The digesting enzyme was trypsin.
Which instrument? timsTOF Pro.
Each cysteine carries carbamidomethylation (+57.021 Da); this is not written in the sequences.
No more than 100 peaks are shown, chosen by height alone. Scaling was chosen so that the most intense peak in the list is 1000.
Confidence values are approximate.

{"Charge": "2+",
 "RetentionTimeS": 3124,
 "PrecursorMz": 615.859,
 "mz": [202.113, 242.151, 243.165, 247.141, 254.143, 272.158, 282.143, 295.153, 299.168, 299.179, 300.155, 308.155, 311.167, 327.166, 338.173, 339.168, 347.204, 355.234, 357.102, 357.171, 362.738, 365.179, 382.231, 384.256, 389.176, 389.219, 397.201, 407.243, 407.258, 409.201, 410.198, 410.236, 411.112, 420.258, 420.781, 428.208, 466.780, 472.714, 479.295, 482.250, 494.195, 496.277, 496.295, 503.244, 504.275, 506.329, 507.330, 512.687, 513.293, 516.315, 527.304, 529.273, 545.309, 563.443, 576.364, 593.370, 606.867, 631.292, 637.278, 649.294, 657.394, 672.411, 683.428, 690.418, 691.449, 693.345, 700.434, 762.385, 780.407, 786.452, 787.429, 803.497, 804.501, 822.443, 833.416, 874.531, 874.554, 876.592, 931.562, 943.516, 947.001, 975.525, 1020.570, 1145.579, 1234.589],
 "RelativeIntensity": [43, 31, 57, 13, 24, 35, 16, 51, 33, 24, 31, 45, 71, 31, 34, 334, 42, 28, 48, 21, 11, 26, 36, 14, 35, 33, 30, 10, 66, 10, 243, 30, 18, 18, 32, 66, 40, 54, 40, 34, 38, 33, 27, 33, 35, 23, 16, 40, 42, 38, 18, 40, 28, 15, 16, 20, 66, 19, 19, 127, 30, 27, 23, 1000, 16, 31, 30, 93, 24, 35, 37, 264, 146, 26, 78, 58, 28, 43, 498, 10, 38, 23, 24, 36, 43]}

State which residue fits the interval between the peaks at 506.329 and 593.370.
The gap comes to 87.041. The residue that fits is serine (S), residue mass 87.032.

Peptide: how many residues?
The peptide is 12 residues long.

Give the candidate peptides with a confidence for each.
EGLGALPSVFLK [confident, 99%]

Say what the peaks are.
407.258 = y3, 506.329 = y4, 593.370 = y5, 690.418 = y6, 803.497 = y7, 874.531 = y8, 931.562 = y9, 300.155 = b3, 357.171 = b4, 428.208 = b5, 243.165 = y2-NH3, 672.411 = y6-H2O, 282.143 = b3-H2O, 339.168 = b4-H2O, 410.198 = b5-H2O, 272.158 = a3, 247.141 = internal-VF, 299.168 = internal-GLGA, 804.501 = y7 iso1

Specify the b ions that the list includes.
b3, b4 and b5.

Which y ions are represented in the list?
y3, y4, y5, y6, y7, y8 and y9.

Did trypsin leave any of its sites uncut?
No, none.

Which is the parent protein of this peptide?
Adenine DNA glycosylase (CCNA_00381, A0A0H3C6P6), residues 329 to 340.